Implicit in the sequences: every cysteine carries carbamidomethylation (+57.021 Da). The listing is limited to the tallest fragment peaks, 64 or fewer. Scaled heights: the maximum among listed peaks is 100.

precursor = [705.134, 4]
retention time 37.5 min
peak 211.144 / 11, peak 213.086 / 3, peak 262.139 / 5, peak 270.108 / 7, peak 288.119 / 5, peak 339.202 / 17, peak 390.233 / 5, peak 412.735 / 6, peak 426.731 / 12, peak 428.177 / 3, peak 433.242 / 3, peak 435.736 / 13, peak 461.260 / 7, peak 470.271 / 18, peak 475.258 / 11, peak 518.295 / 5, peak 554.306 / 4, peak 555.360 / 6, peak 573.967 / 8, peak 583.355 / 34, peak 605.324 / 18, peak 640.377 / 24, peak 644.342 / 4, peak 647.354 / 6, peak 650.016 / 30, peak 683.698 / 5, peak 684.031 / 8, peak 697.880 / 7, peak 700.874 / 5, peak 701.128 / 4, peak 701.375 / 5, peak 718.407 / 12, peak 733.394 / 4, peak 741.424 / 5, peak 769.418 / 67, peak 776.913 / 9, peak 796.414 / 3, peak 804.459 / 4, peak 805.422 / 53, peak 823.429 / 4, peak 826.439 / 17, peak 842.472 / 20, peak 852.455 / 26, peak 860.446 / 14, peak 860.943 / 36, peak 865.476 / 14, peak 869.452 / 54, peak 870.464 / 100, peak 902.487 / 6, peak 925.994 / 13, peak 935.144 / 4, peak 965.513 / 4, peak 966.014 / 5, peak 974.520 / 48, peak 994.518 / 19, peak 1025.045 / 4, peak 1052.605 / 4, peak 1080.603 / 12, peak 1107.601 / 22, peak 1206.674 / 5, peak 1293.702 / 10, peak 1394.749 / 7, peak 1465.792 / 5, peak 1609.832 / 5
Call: RAELLGETPIQGSATSVLEFLSQKDK (99%)
PTMs: none
Formula: C123H205N33O42
Backbone bonds with an ion: 21 of 25
From protein: G patch domain-containing protein 1 (GPATCH1, Q9BRR8)
Protein positions: 418-443
Precursor neutral mass: 2816.507 Da
Fragment annotation:
870.464,b8
769.418,b7
869.452,y16++
805.422,y15++
974.520,y18++
860.943,y16-NH3++
583.355,b5
650.016,y18+++
852.455,b8-H2O
640.377,b6
1107.601,y9
842.472,a8
994.518,y8
605.324,y5
470.271,b4
339.202,int(PIQ)
865.476,y7
860.446,y16-H2O++
925.994,y17++
435.736,b8++
426.731,b8-H2O++
718.407,y6
1080.603,b10
211.144,int(PI)
475.258,b9-H2O++
1293.702,y11
776.913,y14++
684.031,y19+++ isotope
1394.749,y12
697.880,y12++
270.108,int(GET-H2O)
555.360,a5
647.354,y11++
1206.674,y10
966.014,y18-NH3++
288.119,int(GET)
683.698,y19+++
262.139,y2
390.233,y3
741.424,a7
1609.832,y15
701.375,y6-NH3
1465.792,y13
700.874,precursor-NH3++++
518.295,y4
701.128,precursor-NH3++++ isotope
1025.045,y19++
965.513,y18-H2O++
1052.605,a10
554.306,y9++
733.394,y13++
796.414,y15-H2O++
433.242,y7++

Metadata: In terms of species, the sample is from Homo sapiens. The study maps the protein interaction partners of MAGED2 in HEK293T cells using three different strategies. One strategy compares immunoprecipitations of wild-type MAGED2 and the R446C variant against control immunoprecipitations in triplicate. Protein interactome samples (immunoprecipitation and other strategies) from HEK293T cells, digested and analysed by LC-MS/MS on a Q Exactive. Sample details: strain: HEK293T; material: cells. Peptides were generated by digestion with trypsin. The fragments were produced by HCD.